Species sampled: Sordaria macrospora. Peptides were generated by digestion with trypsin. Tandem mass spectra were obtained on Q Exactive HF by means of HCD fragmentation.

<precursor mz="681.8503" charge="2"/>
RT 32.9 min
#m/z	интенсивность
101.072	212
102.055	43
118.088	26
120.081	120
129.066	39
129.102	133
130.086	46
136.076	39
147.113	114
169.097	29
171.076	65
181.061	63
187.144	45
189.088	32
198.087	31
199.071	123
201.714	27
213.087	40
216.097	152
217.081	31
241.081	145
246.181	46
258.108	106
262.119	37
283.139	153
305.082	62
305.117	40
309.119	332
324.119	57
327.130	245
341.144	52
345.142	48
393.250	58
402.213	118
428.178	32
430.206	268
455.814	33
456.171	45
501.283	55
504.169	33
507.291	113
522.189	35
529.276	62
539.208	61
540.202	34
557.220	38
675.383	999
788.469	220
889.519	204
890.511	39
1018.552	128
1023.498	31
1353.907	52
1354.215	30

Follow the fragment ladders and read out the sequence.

The precursor appears at m/z 681.8503 with charge 2+; its neutral mass is 1361.686 Da.

Reading the y ions from the C-terminus, with water plus a proton (19.018) as the start:
y1 147.113: +128.095 = K
y2 246.181: +99.068 = V
y3 393.250: +147.069 = F
y4 507.291: +114.041 = N
y6 675.383: +168.092 = tentatively A + P, order unknown
y7 788.469: +113.086 = L/I
y8 889.519: +101.050 = T
y9 1018.552: +129.033 = E
The gap from the last y ion to the whole peptide (MH+) is 344.14, which corresponds to a gap of unknown composition

In the b series, reading runs from the N-terminus and begins at a proton (1.007):
b2 217.081: +216.074 = tentatively D + T, or E + S, order unknown
b3 345.142: +128.061 = Q

The steps fix [216.074]QETL[168.092]NFVK, where a mass stands for residues that they leave open. L = Leu or Ile.

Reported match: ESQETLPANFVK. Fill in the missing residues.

ES accounts for the 216.074 gap (calc. 216.075).
PA accounts for the 168.092 gap (calc. 168.090).
The whole peptide comes to 1361.683 Da, against 1361.686 measured.

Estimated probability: 99%
Ion assignments:
* 101.07 = immonium Q
* 102.06 = a1+
* 120.08 = immonium F
* 129.10 = y1-H2O+
* 130.09 = y1-NH3+
* 147.11 = y1+
* 169.10 = int. PA
* 189.09 = a2+
* 198.09 = int. SQ-H2O
* 199.07 = b2-H2O+
* 216.10 = int. SQ
* 217.08 = b2+
* 246.18 = y2+
* 258.11 = int. QE
* 262.12 = int. NF
* 283.14 = int. PAN
* 327.13 = b3-H2O+
* 345.14 = b3+
* 393.25 = y3+
* 430.21 = int. PANF
* 456.17 = b4-H2O+
* 507.29 = y4+
* 529.28 = int. PANFV
* 557.22 = b5-H2O+
* 675.38 = y6+
* 788.47 = y7+
* 889.52 = y8+
* 1018.55 = y9+